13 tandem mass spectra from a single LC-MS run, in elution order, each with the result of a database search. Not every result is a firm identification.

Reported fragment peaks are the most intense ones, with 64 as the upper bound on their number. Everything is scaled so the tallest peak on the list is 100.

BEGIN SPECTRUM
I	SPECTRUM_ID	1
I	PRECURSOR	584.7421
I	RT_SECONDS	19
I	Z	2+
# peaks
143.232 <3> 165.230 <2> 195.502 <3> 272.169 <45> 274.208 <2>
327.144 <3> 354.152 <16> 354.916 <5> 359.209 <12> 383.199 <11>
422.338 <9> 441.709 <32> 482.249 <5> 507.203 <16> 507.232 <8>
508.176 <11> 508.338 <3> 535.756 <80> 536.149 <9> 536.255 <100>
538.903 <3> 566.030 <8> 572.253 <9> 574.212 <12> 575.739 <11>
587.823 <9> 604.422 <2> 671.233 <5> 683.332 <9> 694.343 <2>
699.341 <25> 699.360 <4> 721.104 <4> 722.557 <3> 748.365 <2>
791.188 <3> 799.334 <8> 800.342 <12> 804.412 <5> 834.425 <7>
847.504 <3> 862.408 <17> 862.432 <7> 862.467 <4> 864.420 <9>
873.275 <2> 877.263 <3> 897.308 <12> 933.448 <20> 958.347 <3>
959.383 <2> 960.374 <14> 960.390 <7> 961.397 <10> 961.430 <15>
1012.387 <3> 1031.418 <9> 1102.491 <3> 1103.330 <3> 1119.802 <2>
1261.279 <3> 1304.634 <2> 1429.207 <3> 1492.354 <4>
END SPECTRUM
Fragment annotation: {"272.169": "y2", "960.390": "y7", "1031.418": "y8", "897.308": "b7", "699.341": "y6-H3PO4", "862.408": "y7-H3PO4", "933.448": "y8-H3PO4", "507.203": "y8-H2O++", "354.152": "b3-H2O", "482.249": "b4-H2O", "799.334": "b7-H3PO4", "535.756": "precursor-H3PO4++", "575.739": "precursor-H2O++", "536.255": "precursor-H3PO4++ isotope"}
Rank 1: HAYKDDS[+79.9663]PR
P(correct): 0.90
Other possibilities: none found

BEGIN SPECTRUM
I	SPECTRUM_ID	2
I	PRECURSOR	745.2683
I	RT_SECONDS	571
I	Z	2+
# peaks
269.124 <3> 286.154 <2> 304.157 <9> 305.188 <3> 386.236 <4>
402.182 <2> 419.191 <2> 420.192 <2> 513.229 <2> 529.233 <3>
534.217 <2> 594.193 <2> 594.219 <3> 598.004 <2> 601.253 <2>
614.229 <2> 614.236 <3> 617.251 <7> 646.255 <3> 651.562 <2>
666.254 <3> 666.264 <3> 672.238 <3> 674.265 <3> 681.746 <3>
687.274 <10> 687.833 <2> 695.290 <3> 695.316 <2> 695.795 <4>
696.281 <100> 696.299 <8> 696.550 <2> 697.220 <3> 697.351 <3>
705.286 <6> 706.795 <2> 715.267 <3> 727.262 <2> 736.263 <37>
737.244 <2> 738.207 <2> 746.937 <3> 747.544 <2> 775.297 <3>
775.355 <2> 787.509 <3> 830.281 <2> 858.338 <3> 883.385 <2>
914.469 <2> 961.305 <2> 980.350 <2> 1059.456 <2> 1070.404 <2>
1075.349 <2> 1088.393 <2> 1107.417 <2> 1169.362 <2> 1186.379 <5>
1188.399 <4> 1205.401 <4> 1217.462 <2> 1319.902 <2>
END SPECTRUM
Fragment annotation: {"304.157": "y2", "419.191": "y3", "534.217": "y4", "961.305": "y7", "1075.349": "y8", "286.154": "b2", "529.233": "b4", "775.297": "b6", "1186.379": "b9", "617.251": "y5-H3PO4", "697.220": "y5-H2O", "594.193": "y9-NH3++", "672.238": "y10-NH3++", "269.124": "b2-NH3", "858.338": "b7-H3PO4", "1088.393": "b9-H3PO4", "1169.362": "b9-NH3", "1217.462": "b10-H3PO4", "696.281": "precursor-H3PO4++", "736.263": "precursor-H2O++"}
Rank 1: ERENMDT[+79.9663]DDER
P(correct): 0.99
Other possibilities: none found

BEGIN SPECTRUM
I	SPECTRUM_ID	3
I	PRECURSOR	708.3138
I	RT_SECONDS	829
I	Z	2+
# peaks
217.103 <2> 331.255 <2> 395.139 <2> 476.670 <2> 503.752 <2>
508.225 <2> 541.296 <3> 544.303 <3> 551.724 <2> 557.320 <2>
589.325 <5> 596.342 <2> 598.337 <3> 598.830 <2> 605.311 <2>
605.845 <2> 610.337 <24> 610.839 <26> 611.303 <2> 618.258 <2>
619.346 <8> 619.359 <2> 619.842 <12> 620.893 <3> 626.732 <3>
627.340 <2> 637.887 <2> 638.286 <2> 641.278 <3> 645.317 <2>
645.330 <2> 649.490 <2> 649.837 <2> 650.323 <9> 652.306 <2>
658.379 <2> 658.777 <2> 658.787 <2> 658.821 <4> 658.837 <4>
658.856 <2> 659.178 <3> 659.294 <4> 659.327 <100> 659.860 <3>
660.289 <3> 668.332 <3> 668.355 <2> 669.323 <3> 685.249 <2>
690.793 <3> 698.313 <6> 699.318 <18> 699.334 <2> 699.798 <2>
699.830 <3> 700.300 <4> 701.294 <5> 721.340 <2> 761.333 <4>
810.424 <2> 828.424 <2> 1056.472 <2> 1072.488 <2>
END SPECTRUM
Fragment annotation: {"557.320": "y4", "395.139": "b3", "508.225": "b4", "810.424": "y7-H3PO4", "761.333": "b7-H3PO4", "659.327": "precursor-H3PO4++", "699.318": "precursor-H2O++", "699.798": "precursor-NH3++"}
Rank 1: ARS[+79.9663]LPSS[+79.9663]PERR
P(correct): 0.70
Other possibilities: ARS[+79.9663]LPS[+79.9663]SPERR (0.20)

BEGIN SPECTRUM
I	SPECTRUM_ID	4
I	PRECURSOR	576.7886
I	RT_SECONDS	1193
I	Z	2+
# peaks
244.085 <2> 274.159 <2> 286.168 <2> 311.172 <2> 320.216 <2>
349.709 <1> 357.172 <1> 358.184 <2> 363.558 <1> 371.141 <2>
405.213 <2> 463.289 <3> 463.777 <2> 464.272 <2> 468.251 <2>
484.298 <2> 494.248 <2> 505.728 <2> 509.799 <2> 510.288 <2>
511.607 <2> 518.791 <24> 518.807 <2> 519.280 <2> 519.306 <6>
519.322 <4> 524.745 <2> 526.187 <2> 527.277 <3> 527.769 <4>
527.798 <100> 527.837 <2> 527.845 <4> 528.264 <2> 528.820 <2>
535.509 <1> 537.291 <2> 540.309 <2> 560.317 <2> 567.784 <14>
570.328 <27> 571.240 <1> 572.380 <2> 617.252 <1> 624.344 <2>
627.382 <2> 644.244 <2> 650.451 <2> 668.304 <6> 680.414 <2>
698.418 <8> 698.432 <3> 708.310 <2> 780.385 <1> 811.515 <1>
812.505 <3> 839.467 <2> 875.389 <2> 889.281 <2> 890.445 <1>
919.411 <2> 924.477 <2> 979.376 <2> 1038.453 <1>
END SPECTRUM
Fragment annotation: {"571.240": "y5", "668.304": "y6", "357.172": "b3", "839.467": "b8", "570.328": "y6-H3PO4", "698.418": "y7-H3PO4", "349.709": "y7-H3PO4++", "811.515": "y8-H3PO4", "468.251": "b4-NH3", "527.798": "precursor-H3PO4++", "567.784": "precursor-H2O++"}
Rank 1: ENIKPSLGS[+79.9663]K
P(correct): 0.90
Other possibilities: ENIKPS[+79.9663]LGSK (0.05)

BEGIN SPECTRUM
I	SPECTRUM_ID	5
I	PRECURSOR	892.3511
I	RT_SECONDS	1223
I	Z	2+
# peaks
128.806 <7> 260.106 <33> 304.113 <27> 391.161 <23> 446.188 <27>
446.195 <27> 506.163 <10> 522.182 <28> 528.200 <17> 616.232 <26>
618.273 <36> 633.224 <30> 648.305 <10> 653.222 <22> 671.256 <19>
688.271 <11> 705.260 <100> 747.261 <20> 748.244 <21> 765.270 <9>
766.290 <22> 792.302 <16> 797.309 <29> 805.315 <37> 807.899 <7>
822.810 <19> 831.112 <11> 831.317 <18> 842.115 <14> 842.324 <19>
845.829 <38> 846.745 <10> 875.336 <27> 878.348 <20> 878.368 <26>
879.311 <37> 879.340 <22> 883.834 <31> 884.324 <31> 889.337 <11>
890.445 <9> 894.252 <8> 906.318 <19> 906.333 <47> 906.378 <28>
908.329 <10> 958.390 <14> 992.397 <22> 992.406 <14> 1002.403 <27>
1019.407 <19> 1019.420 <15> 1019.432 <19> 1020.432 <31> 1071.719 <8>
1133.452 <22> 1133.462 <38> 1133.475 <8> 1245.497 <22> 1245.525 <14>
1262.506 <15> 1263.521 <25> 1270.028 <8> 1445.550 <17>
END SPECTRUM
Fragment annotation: {"705.260": "y5", "906.333": "y7", "1019.420": "y8", "1133.462": "y9", "1262.506": "y10", "805.315": "y13++", "304.113": "b3", "522.182": "b5", "765.270": "b7", "878.348": "b8", "992.397": "b9", "1002.403": "y8-NH3", "688.271": "y11-H2O++", "633.224": "b6-H2O", "747.261": "b7-H2O", "748.244": "b7-NH3", "883.834": "precursor-NH3++"}
Rank 1: SSESMENINSGY[+79.9663]ETR
P(correct): 0.99
Other possibilities: none found

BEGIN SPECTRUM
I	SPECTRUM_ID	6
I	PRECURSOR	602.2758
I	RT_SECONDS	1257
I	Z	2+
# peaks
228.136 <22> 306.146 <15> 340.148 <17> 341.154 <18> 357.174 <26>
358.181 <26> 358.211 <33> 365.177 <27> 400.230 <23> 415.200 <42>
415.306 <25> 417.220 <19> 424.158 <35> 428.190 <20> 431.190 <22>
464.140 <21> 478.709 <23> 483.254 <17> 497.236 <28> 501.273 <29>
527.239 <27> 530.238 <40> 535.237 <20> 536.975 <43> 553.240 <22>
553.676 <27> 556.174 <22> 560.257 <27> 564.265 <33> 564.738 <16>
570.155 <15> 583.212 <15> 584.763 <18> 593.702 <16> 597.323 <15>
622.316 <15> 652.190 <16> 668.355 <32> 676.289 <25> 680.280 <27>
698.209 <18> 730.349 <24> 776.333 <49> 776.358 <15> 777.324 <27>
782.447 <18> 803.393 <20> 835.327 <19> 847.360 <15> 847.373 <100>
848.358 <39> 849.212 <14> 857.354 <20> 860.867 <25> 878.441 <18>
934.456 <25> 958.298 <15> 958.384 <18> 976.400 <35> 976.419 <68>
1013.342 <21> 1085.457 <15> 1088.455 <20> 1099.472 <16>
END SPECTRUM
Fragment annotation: {"776.333": "y6", "847.373": "y7", "976.419": "y8", "228.136": "b2", "357.174": "b3", "358.211": "y3-NH3", "340.148": "b3-NH3"}
Rank 1: NLEATY[+79.9663]GTVR
P(correct): 0.65
Other possibilities: NLEATYGT[+79.9663]VR (0.15); NLEAT[+79.9663]YGTVR (0.10)

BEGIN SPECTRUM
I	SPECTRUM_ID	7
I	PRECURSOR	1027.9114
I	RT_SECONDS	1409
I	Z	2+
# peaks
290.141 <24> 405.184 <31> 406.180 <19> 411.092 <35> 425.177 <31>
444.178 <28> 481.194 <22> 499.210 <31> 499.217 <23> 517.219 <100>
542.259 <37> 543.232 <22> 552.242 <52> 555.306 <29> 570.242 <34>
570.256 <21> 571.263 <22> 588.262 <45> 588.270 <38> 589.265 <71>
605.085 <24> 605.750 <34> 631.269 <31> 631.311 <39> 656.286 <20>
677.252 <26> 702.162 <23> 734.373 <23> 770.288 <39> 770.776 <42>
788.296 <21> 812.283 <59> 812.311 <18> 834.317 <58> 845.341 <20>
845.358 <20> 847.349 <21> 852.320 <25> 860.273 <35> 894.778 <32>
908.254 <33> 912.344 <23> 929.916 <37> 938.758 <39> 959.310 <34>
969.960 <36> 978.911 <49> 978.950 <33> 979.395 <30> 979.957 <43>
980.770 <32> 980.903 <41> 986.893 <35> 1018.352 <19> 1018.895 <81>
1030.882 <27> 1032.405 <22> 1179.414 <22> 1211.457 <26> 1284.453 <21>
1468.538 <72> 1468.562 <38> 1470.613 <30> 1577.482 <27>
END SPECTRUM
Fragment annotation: {"290.141": "y2", "631.269": "y5", "812.283": "y6", "834.317": "y14++", "517.219": "b6", "588.262": "b7", "845.341": "b9", "499.217": "b6-H2O", "570.256": "b7-H2O", "978.911": "precursor-H3PO4++", "1018.895": "precursor-H2O++", "677.252": "internal PSDVT[+79.9663]P"}
Rank 1: GGSSVEAPC[+57.0215]PSDVT[+79.9663]PEDDR
P(correct): 0.90
Other possibilities: none found

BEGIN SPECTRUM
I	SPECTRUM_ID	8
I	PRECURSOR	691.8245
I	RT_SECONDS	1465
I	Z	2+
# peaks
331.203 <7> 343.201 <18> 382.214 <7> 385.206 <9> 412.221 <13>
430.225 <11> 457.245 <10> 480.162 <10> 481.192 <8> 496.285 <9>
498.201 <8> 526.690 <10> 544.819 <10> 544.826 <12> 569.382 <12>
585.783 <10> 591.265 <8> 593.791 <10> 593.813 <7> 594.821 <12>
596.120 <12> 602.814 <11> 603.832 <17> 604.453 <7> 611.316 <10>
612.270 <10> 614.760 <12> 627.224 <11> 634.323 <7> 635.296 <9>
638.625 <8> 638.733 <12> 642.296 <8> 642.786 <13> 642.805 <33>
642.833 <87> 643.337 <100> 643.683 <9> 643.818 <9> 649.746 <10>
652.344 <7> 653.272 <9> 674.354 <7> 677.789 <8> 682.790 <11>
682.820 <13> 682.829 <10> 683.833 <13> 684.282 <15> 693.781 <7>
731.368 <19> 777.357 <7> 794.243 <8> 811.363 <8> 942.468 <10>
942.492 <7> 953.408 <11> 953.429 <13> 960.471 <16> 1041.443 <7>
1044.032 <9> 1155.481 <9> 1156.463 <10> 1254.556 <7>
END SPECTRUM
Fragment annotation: {"331.203": "y3", "498.201": "y4", "953.408": "y9", "1155.481": "y11", "1254.556": "y12", "343.201": "b3", "430.225": "b4", "674.354": "b6", "731.368": "b7", "457.245": "y5-H3PO4", "611.316": "y7-H3PO4", "942.468": "y10-H3PO4", "412.221": "b4-H2O", "642.833": "precursor-H3PO4++", "682.820": "precursor-H2O++", "643.337": "precursor-H3PO4++ isotope"}
Rank 1: KVDSPFGPGS[+79.9663]PSK
P(correct): 0.90
Other possibilities: KVDSPFGPGSPS[+79.9663]K (0.10)

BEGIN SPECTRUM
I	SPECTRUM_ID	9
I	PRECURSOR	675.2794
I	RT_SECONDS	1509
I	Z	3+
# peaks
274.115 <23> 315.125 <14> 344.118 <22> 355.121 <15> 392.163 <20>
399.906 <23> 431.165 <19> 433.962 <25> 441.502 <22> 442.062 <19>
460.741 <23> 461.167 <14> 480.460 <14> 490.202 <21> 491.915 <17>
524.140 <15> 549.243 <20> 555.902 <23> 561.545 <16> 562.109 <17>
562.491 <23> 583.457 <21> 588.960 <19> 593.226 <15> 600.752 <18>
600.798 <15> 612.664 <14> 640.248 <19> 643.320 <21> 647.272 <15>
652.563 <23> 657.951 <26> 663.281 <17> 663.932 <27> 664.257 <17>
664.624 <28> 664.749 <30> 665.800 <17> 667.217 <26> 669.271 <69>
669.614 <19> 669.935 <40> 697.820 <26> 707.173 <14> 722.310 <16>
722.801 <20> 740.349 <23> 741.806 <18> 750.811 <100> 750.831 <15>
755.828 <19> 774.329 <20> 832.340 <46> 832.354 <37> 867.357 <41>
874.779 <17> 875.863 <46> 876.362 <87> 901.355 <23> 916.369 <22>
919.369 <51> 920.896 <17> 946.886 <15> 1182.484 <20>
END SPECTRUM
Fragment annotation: {"392.163": "y5++", "600.752": "y10++", "722.310": "y12++", "750.811": "y13++", "832.340": "y14++", "875.863": "y15++", "919.369": "y16++", "274.115": "b2", "315.125": "y4-NH3++", "1182.484": "y10-H2O", "741.806": "y13-H2O++", "867.357": "y15-NH3++", "916.369": "b16-H2O++", "669.271": "precursor-H2O+++", "669.614": "precursor-NH3+++", "876.362": "y15++ isotope"}
Rank 1: WSSYGNEATSSAHY[+79.9663]VER
P(correct): 0.90
Other possibilities: none found

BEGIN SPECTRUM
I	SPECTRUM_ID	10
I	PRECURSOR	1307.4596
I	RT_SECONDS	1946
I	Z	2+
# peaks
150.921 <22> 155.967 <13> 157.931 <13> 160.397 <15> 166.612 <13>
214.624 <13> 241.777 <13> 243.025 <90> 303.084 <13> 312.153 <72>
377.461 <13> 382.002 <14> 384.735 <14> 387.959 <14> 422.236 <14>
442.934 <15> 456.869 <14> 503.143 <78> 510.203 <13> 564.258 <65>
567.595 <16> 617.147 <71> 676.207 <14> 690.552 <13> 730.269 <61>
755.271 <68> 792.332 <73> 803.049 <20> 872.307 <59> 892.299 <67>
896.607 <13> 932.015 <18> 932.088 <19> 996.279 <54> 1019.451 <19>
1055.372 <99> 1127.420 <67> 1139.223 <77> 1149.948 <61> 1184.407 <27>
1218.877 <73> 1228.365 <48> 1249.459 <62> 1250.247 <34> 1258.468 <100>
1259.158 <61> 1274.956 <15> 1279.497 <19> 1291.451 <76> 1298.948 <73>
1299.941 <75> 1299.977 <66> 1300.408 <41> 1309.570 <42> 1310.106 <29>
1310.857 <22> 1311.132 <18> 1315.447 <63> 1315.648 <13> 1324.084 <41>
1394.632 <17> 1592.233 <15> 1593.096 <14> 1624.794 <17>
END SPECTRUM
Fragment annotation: {"892.299": "y6", "1055.372": "y7", "1184.407": "y8", "1019.451": "b9", "503.143": "b4-H2O", "1258.468": "precursor-H3PO4++", "1298.948": "precursor-NH3++"}
Rank 1: EM[+15.9949]DESLANLS[+79.9663]EDEYY[+79.9663]SEEER
P(correct): 0.45
Other possibilities: EM[+15.9949]DES[+79.9663]LANLSEDEYY[+79.9663]SEEER (0.10); something else (0.45)

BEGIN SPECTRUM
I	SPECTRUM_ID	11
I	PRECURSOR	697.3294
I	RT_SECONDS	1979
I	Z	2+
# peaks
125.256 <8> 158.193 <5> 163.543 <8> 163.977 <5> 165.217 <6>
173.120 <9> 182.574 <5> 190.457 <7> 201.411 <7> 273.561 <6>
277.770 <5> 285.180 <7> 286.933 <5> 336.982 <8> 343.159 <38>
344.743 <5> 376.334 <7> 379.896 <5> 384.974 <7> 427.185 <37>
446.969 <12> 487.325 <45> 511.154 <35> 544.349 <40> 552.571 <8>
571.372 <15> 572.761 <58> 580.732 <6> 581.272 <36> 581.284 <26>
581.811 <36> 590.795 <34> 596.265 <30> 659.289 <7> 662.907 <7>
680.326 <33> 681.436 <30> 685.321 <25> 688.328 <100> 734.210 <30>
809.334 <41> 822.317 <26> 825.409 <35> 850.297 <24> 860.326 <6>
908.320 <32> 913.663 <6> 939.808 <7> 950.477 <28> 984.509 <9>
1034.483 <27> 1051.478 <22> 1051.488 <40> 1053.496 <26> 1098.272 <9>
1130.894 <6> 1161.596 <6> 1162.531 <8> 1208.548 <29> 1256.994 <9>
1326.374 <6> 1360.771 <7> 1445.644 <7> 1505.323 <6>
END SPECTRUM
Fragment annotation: {"487.325": "y4", "544.349": "y5", "1051.488": "y8", "343.159": "b3", "850.297": "b6", "1162.531": "y9-NH3", "581.272": "y9-H2O++", "427.185": "b4-NH3", "688.328": "precursor-H2O++"}
Rank 1: DVQTY[+79.9663]YGQVLK
P(correct): 0.40
Other possibilities: DVQTYY[+79.9663]GQVLK (0.25); something else (0.35)

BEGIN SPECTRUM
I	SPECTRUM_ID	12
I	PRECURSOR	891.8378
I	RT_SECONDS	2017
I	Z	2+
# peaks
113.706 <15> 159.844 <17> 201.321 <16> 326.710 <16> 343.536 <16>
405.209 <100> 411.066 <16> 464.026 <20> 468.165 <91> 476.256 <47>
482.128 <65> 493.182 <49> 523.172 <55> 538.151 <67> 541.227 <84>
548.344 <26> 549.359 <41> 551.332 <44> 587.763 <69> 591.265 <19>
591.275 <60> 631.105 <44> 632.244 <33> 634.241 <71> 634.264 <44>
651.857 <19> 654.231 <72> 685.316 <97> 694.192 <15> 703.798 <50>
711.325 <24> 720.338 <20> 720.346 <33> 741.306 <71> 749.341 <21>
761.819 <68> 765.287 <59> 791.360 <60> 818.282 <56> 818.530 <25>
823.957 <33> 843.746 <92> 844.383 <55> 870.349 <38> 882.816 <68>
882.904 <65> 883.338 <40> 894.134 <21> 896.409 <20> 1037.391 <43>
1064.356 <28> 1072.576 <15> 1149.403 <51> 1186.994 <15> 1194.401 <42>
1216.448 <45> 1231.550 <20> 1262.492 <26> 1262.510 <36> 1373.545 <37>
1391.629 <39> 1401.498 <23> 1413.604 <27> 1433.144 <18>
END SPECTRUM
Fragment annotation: {"405.209": "y3", "476.256": "y4", "591.275": "y5", "791.360": "y7", "1149.403": "y9", "1262.492": "y10", "634.264": "b5", "1373.545": "y11-H2O", "882.816": "precursor-H2O++"}
Rank 1: MEMELDY[+79.9663]AEDATER
P(correct): 0.90
Other possibilities: none found

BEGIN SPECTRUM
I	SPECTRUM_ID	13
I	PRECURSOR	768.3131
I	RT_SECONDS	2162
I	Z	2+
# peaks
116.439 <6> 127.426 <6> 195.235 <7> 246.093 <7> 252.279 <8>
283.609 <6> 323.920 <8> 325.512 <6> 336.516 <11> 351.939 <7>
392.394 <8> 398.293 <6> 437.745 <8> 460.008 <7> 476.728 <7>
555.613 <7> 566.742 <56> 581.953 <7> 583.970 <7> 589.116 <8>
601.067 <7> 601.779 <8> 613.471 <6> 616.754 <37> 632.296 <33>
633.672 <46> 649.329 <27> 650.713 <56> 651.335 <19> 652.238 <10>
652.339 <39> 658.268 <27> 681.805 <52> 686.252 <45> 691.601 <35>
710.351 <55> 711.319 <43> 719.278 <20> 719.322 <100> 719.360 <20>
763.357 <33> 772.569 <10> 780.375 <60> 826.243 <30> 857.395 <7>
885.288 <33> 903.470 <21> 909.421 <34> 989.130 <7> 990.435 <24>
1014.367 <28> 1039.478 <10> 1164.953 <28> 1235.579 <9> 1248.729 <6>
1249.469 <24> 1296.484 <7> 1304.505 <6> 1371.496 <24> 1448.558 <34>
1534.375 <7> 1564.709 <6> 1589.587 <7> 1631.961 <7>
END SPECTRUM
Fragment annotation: {"651.335": "y5", "780.375": "y6", "909.421": "y7", "885.288": "b8", "763.357": "y6-NH3", "632.296": "y11-H3PO4++", "658.268": "b7-H3PO4", "1371.496": "b12-H2O", "719.322": "precursor-H3PO4++"}
Rank 1: SSLS[+79.9663]GDEEDELFK
P(correct): 0.85
Other possibilities: something else (0.15)

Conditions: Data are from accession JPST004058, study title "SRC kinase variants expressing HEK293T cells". This sample is of Homo sapiens origin. The sample: strain: HEK293T; material: cell lysate; extract: TiO2 phosphopeptide enrichment. Cleaved with trypsin.